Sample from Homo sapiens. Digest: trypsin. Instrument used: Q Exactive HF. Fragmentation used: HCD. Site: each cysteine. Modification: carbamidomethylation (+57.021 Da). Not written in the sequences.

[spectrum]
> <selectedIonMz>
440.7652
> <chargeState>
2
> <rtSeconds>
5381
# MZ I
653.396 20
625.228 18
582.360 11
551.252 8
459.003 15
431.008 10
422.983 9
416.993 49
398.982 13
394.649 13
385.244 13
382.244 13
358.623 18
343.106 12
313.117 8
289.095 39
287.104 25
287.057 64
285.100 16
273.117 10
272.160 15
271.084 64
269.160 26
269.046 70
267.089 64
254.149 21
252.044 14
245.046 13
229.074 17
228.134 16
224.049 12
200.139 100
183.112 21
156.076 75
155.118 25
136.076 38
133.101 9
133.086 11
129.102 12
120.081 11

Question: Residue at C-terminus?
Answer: H = histidine.

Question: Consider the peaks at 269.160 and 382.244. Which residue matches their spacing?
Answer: Measured gap 113.084 versus residue mass 113.084: a match to leucine or isoleucine (L/I).

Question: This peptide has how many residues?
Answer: Its length is 8 residues.

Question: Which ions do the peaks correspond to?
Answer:
y1	156.076
y2	269.160
y3	382.244
y5	582.360
y6	653.396
b2	228.134
a2	200.139
internal-LAS-H2O	254.149
internal-LAS	272.160
internal-LASL	385.244

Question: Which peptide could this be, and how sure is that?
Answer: {"NLASLLLH": 0.98}

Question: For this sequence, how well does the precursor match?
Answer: That is an error of -2.2 ppm, since the calculated m/z is 440.7662.

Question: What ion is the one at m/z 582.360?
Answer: m/z: 582.360 | Ion: y5 | Description: the last 5 residues (SLLLH), charge 1+

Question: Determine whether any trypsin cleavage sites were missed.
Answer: No.

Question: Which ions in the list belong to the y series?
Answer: y1, y2, y3, y5 and y6.